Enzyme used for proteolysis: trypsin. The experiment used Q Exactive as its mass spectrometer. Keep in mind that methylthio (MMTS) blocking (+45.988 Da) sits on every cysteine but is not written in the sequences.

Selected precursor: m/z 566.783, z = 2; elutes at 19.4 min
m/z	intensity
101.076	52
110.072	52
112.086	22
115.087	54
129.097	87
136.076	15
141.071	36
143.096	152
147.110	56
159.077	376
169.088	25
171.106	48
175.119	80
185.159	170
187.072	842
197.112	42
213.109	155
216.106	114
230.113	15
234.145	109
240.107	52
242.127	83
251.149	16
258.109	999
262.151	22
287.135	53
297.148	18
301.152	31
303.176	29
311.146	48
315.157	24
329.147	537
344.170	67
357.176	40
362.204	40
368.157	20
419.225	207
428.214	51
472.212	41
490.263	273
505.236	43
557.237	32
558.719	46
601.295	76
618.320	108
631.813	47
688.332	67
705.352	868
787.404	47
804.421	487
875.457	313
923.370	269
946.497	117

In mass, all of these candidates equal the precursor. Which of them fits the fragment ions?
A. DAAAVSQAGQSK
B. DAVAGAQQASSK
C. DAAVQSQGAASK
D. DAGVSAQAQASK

A, that is, DAAAVSQAGQSK. Compare the matched b and y ions: 13 for A, 5 for B, 7 for C and 4 for D.

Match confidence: 99%
Ion assignments:
- 159.077: a2
- 187.072: b2
- 230.113: a3
- 234.145: y2
- 258.109: b3
- 287.135: SQA internal
- 301.152: y6-NH3++
- 329.147: b4
- 362.204: y3
- 419.225: y4
- 428.214: b5
- 490.263: y5
- 601.295: y6-NH3
- 618.320: y6
- 688.332: y7-NH3
- 705.352: y7
- 804.421: y8
- 875.457: y9
- 946.497: y10